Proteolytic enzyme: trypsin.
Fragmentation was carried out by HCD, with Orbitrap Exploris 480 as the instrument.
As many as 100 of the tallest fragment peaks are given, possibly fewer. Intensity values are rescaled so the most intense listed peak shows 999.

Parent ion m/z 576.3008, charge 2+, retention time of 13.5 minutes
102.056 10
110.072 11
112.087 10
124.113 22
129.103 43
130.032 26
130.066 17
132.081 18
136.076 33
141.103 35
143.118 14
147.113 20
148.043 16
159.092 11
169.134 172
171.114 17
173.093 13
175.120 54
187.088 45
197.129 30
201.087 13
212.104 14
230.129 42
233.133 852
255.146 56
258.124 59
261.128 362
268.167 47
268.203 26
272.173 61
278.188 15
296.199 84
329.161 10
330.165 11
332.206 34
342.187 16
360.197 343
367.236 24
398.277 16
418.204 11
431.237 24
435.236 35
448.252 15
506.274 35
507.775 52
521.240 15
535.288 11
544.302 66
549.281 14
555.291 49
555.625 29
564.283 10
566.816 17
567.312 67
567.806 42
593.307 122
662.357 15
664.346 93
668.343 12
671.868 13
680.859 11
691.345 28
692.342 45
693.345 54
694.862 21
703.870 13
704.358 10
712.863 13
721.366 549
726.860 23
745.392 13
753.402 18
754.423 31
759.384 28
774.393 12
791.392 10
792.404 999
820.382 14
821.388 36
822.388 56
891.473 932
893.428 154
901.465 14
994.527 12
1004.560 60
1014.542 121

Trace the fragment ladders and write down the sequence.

Charge 2+ and m/z 576.3008 put the neutral mass of the precursor at 1150.587 Da.

The y series is read from the C-terminus and starts from water plus a proton (19.018):
y1 175.120: +156.102 = R
y2 272.173: +97.053 = P
y3 435.236: +163.063 = Y
y4 506.274: +71.038 = A
y5 593.307: +87.033 = S
y6 664.346: +71.039 = A
y7 721.366: +57.020 = G
y8 792.404: +71.038 = A
y9 891.473: +99.069 = V
y10 1004.560: +113.087 = L/I
Remaining mass between the last y ion and MH+: 147.03 = M(+15.99)

Start at 1.007 (a proton) and follow the b series from the N-terminus:
b2 261.128: +260.121 = a gap consistent with L/I + M(+15.99), or P + Y
b3 360.197: +99.069 = V
b4 431.237: +71.040 = A

Peptide match M[+15.9949]IVAGASAYPR; calc. mass 1150.580 Da. Telling L from I takes more than these masses.

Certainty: secure
Fragment assignments: 112.087: imm R-NH3 | 136.076: imm Y | 143.118: internal VA-CO | 171.114: internal VA | 175.120: y1 | 197.129: b2-CH4SO | 233.133: a2 | 255.146: y2-NH3 | 261.128: b2 | 272.173: y2 | 296.199: b3-CH4SO | 332.206: a3 | 342.187: b3-H2O | 360.197: b3 | 367.236: b4-CH4SO | 431.237: b4 | 435.236: y3 | 506.274: y4 | 544.302: parent-CH4SO++ | 593.307: y5 | 664.346: y6 | 721.366: y7 | 774.393: y8-H2O | 792.404: y8 | 891.473: y9 | 1004.560: y10
Likely also present: AWAEGADSVSR (2+, m/z 574.77): 258.124: b2 | 329.161: b3 | 448.252: y4 | 691.345: y7 | 820.382: y8